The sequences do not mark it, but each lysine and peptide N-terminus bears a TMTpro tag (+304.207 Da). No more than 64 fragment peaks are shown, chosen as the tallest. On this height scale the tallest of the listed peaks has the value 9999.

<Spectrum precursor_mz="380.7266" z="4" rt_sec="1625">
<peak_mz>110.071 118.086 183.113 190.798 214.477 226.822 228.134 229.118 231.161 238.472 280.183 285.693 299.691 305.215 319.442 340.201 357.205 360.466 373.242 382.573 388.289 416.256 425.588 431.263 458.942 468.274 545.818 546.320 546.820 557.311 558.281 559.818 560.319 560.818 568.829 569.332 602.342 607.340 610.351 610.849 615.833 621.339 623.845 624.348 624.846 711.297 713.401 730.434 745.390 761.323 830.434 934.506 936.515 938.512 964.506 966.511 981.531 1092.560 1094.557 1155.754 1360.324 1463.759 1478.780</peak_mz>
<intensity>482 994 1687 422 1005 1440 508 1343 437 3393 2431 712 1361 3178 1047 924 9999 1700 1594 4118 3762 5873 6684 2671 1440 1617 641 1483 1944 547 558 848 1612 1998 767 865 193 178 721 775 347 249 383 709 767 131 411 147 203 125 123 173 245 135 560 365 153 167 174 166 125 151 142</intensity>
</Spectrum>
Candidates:
1) RHDKEQV [95%]
Mods: only the fixed ones; Calculated mass: 1518.8764 Da; Share of listed intensity explained: 43%; Bond coverage: 6 of 6; Order not shown by the fragments: none
Matched peaks: 118.086 -> y1; 231.161 -> b1^2+; 299.691 -> b2^2+; 713.401 -> b3; 357.205 -> b3^2+; 238.472 -> b3^3+; 382.573 -> b4^3+; 425.588 -> b5^3+; 468.274 -> b6^3+; 228.134 -> y2-H2O; 229.118 -> y2-NH3; 110.071 -> imm H; 305.215 -> intact tag

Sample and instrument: Enzyme: trypsin. Instrument of acquisition: Orbitrap Fusion Lumos.